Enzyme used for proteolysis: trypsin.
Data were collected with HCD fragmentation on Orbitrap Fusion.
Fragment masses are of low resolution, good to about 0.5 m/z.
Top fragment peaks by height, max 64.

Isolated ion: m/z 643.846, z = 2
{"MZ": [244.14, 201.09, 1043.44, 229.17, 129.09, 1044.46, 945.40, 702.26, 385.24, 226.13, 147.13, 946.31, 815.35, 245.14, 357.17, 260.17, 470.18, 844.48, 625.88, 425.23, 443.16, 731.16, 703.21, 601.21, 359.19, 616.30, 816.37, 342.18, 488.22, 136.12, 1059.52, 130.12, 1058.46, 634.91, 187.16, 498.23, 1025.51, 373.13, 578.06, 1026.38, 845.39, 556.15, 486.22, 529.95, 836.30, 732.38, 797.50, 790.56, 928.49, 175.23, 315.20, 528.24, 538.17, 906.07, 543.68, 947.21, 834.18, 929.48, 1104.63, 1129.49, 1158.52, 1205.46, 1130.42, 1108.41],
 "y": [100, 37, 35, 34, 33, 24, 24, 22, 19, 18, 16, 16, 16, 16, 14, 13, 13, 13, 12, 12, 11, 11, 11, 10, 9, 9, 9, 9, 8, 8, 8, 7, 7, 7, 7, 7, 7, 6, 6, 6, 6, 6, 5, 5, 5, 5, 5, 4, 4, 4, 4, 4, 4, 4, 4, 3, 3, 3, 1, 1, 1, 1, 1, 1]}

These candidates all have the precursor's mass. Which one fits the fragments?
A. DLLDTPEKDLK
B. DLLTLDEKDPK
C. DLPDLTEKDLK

DLLTLDEKDPK, candidate B.

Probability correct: 95%
Peak identities:
y1-H2O 129.09
y1 147.13
a2 201.09
y2-H2O 226.13
b2 229.17
y2 244.14
b3 342.18
y6-H2O(2+) 357.17
y3 359.19
b4-H2O 425.23
b4 443.16
y4-NH3 470.18
a5 528.24
y9(2+) 529.95
b5-H2O 538.17
b5 556.15
y5 616.30
precursor-H2O(2+) 634.91
y6 731.16
y7 844.48
y7 iso1 845.39
y8 945.40
y8 iso1 946.31
b9-H2O 1025.51
b9 1043.44
b9 iso1 1044.46
y9 1058.46